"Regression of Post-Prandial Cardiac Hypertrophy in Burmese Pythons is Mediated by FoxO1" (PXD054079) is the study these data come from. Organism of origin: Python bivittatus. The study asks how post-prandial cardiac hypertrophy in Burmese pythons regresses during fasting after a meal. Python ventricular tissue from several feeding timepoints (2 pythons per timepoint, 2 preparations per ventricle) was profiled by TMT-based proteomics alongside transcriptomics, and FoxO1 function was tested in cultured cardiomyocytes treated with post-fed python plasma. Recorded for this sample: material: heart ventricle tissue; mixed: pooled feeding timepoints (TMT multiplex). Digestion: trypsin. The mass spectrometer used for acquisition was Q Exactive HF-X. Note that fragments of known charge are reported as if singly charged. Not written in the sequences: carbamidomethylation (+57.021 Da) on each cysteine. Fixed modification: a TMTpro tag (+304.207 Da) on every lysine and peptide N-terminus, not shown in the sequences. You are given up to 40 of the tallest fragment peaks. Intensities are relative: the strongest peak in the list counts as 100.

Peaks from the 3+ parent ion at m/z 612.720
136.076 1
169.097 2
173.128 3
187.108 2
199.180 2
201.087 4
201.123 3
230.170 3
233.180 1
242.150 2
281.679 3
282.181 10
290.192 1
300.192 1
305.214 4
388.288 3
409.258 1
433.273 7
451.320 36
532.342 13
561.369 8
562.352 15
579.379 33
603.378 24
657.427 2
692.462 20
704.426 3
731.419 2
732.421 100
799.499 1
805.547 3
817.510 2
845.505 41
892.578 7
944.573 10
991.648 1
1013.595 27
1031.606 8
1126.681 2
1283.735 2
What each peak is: 169.097 is internal VS-H2O, 173.128 is internal SL-CO, 187.108 is internal VS, 201.087 is internal AE, 201.123 is internal SL, 242.150 is internal LQ, 281.679 is y2-NH3++, 282.181 is internal IVS-H2O, 290.192 is y2++, 300.192 is internal IVS, 305.214 is tag ion, 433.273 is b1, 451.320 is y1, 532.342 is b2, 561.369 is y2-H2O, 562.352 is y2-NH3, 579.379 is y2, 603.378 is b3, 692.462 is y3, 704.426 is a4, 732.421 is b4, 805.547 is y4, 817.510 is a5, 845.505 is b5, 892.578 is y5, 944.573 is b6, 991.648 is y6, 1013.595 is b7-H2O, 1031.606 is b7, 1126.681 is b8-H2O
Best hit: QVAEIVSLLQK (firm, 99%)
Formula: C71[13C]14H148N16[15N]4O23
Matched intensity: 96%
Order not shown by the fragments: none